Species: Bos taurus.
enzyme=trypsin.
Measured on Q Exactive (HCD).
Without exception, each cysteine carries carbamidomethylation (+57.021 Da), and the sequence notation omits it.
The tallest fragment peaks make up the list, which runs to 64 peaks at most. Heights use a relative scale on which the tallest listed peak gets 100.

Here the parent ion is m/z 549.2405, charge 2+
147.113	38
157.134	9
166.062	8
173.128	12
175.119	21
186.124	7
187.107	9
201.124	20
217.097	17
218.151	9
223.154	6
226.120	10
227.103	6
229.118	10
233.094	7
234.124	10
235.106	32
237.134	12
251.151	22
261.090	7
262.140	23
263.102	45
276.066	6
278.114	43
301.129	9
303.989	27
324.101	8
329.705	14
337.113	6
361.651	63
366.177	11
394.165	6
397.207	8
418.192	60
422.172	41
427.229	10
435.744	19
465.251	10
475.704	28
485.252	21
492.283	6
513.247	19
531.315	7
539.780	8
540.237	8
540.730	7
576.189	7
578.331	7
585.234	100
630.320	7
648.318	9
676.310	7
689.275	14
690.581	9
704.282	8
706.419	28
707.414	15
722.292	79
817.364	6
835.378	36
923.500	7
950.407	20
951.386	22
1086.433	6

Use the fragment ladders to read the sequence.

At charge 2+, a precursor m/z of 549.2405 gives a neutral mass of 1096.466 Da.

The y series is read from the C-terminus and starts from water plus a proton (19.018):
y1 147.113: +128.095 = K
y2 262.140: +115.027 = D
y3 422.172: +160.032 = C(+57.02)
y4 585.234: +163.062 = Y
y5 722.292: +137.058 = H
y6 835.378: +113.086 = L/I
y7 950.407: +115.029 = D
From the end of the y ladder to the whole peptide (MH+): 147.07 = F

The b-ion series, read from the N-terminus, with a start of 1.007 (one proton):
b2 263.102: +262.095 = tentatively D + F, or M + M, order unknown
b4 513.247: +250.145 = tentatively H + L/I, order unknown
b5 676.310: +163.063 = Y
The whole peptide (MH+ - H2O) lies 403.15 above the last b ion, matching unidentified residues

The peptide assignment is FDLHYCDK, for which the calculated mass is 1096.465 Da. The ladders do not distinguish L from I.

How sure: 0.99
Peak annotations: y1 at 147.113, internal-DL-CO at 201.124, internal-LH-CO at 223.154, internal-DL at 229.118, a2 at 235.106, internal-LH at 251.151, y2 at 262.140, b2 at 263.102, internal-CD at 276.066, internal-HY at 301.129, internal-YC at 324.101, y5^2 at 361.651, internal-DLH at 366.177, y6^2 at 418.192, y3 at 422.172, y7^2 at 475.704, a4 at 485.252, b4 at 513.247, precursor-H2O^2 at 540.237, precursor-NH3^2 at 540.730, internal-HYCD at 576.189, y4 at 585.234, a5 at 648.318, b5 at 676.310, y5-H2O at 704.282, y5 at 722.292, y6-H2O at 817.364, y6 at 835.378, y7 at 950.407